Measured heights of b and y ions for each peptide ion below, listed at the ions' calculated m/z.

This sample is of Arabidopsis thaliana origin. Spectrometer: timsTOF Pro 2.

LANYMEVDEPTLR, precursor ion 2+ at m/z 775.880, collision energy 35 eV
299.171; 0.57 [b3]
389.251; 0.76 [y3]
462.235; 0.52 [b4]
486.303; 0.75 [y4]
593.275; 0.53 [b5]
615.346; 0.77 [y5]
722.318; 1.00 [b6]
730.373; 0.90 [y6]
821.386; 0.52 [b7]
829.441; 0.71 [y7]
958.484; 0.72 [y8]
1065.456; 0.33 [b9]
1089.525; 0.65 [y9]
1252.588; 0.48 [y10]
1366.631; 0.20 [y11]

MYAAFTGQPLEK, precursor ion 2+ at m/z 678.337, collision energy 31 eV
295.111; 1.00 [b2]
486.292; 0.57 [y4]
772.420; 0.34 [y7]
870.381; 0.43 [b8]
919.488; 0.27 [y8]
990.525; 0.57 [y9]
1061.563; 0.48 [y10]

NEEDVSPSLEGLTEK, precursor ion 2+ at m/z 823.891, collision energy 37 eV
373.135; 0.05 [b3]
377.203; 0.57 [y3]
488.162; 1.00 [b4]
490.287; 0.51 [y4]
547.309; 0.07 [y5]
587.231; 0.60 [b5]
674.263; 0.41 [b6]
973.520; 0.41 [y9]
1060.552; 0.60 [y10]
1159.620; 0.46 [y11]
1274.647; 0.30 [y12]
1403.690; 0.27 [y13]

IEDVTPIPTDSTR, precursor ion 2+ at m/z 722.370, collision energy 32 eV
243.134; 0.15 [b2]
358.161; 0.24 [b3]
363.199; 0.20 [y3]
457.229; 0.27 [b4]
478.226; 0.22 [y4]
558.277; 0.38 [b5]
579.273; 0.23 [y5]
655.330; 0.05 [b6]
676.326; 0.64 [y6]
768.414; 0.14 [b7]
789.410; 0.13 [y7]
886.463; 1.00 [y8]
987.511; 0.30 [y9]
1086.579; 0.02 [y10]
1201.606; 0.09 [y11]

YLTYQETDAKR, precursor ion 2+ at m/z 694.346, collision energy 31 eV
590.326; 0.58 [y5]
719.368; 1.00 [y6]
798.367; 0.69 [b6]
847.427; 0.31 [y7]
1010.490; 0.33 [y8]
1111.538; 0.70 [y9]

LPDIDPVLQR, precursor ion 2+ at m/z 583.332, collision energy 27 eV
326.171; 0.55 [b3]
515.330; 1.00 [y4]
612.383; 0.48 [y5]
727.410; 0.55 [y6]
955.521; 0.73 [y8]
1052.573; 0.37 [y9]

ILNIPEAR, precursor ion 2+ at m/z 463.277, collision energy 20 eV
341.218; 0.68 [b3]
454.302; 0.75 [b4]
472.251; 0.24 [y4]
585.336; 0.19 [y5]
680.398; 0.66 [b6]
699.378; 1.00 [y6]
812.462; 0.65 [y7]

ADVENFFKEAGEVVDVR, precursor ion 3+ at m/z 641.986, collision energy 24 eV
274.187; 0.85 [y2]
286.140; 0.77 [b3]
389.214; 0.56 [y3]
488.283; 0.14 [y4]
551.299; 0.85 [y10^2]
587.351; 0.53 [y5]
624.833; 0.71 [y11^2]
669.304; 0.88 [b12^2]
698.367; 0.90 [y12^2]
716.394; 0.40 [y6]
755.388; 0.68 [y13^2]
768.372; 0.83 [b14^2]
773.415; 1.00 [y7]
819.910; 0.94 [y14^2]
844.452; 0.37 [y8]
973.495; 0.51 [y9]
1080.500; 0.53 [b9]
1151.537; 0.60 [b10]
1208.558; 0.41 [b11]

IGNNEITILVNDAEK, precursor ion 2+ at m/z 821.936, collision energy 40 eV
399.199; 0.26 [b4]
462.219; 0.70 [y4]
528.241; 0.81 [b5]
576.262; 0.71 [y5]
641.325; 0.42 [b6]
675.331; 0.35 [y6]
742.373; 1.00 [b7]
788.415; 0.45 [y7]
901.499; 0.62 [y8]
968.541; 0.85 [b9]
1002.547; 0.58 [y9]
1115.631; 0.80 [y10]
1244.673; 0.54 [y11]

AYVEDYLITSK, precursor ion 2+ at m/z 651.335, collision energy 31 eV
235.108; 0.59 [b2]
334.176; 0.30 [b3]
335.193; 0.37 [y3]
448.277; 0.27 [y4]
561.361; 0.40 [y5]
578.246; 0.24 [b5]
724.424; 0.41 [y6]
741.309; 0.13 [b6]
839.451; 0.35 [y7]
854.393; 0.20 [b7]
967.477; 0.16 [b8]
968.494; 1.00 [y8]
1067.562; 0.82 [y9]
1068.525; 0.02 [b9]
1230.625; 0.14 [y10]

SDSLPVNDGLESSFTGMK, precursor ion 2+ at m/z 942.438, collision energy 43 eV
290.098; 0.73 [b3]
403.182; 0.10 [b4]
436.222; 0.98 [y4]
500.235; 0.46 [b5]
599.304; 1.00 [b6]
713.346; 0.37 [b7]
757.355; 0.96 [y7]
886.398; 0.40 [y8]
1056.503; 0.23 [y10]
1171.530; 0.65 [y11]
1285.573; 0.78 [y12]
1481.694; 0.52 [y14]